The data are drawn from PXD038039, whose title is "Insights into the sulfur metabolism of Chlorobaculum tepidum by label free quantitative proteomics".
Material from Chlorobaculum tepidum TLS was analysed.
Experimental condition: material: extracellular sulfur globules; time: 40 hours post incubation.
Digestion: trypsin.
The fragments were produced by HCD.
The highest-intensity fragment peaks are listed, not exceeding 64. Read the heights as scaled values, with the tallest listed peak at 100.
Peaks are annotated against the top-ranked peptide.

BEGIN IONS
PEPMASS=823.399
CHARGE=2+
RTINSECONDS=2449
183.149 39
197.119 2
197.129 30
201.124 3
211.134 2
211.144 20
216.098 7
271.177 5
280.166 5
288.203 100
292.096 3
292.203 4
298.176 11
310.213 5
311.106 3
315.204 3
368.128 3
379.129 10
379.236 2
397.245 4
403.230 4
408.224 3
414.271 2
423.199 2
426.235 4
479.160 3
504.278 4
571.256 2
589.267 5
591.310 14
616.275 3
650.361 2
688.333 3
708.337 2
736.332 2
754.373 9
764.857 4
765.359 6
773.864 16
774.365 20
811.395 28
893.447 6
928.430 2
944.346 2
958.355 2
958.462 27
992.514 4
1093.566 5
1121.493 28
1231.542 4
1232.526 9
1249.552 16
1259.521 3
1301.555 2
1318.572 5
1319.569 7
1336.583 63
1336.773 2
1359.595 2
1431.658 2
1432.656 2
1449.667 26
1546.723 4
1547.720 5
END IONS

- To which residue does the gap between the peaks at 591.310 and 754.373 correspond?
  The observed gap, 163.063, agrees with the residue mass of tyrosine (Y), 163.063.

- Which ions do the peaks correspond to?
  y2: 288.203
y11: 1336.583
internal-PL-CO: 183.149
b2: 197.129
y7: 811.395
y9: 1121.493
y8: 958.462
y12: 1449.667
y13++ isotope: 774.365
internal-PL: 211.144
y10: 1249.552
y13++: 773.864
y5: 591.310
internal-PLS: 298.176
internal-SQM(diox): 379.129
y10-NH3: 1232.526
y6: 754.373
internal-SQ: 216.098
y11-NH3: 1319.569
y13-H2O++ isotope: 765.359
internal-PLS-H2O: 280.166
y11-H2O: 1318.572
y2-NH3: 271.177
internal-PLSQM(diox): 589.267
b3: 310.213
y13 isotope: 1547.720
internal-PLSQ: 426.235
y13: 1546.723
y3: 403.230
y13-H2O++: 764.857
y4: 504.278
b4: 397.245
b3-H2O: 292.203
y10-H2O: 1231.542
internal-M(diox)FG: 368.128
b6: 688.333
y10-H2O++: 616.275
internal-LS: 201.124
internal-QM(diox): 292.096
internal-M(diox)F: 311.106
b4-H2O: 379.236
y12-H2O isotope: 1432.656
y12-H2O: 1431.658
internal-PLSQM(diox)F: 736.332

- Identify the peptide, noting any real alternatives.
  VPLSQM(diox)FGYSTDLR (confidence 90%)

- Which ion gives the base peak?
  Ion: y2. m/z: 288.203. Corresponds to the last 2 residues (LR), charge 1+.

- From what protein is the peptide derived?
  Elongation factor G (fusA-1, Q8KAG9), residues 654 to 667.

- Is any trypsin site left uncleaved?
  No missed sites.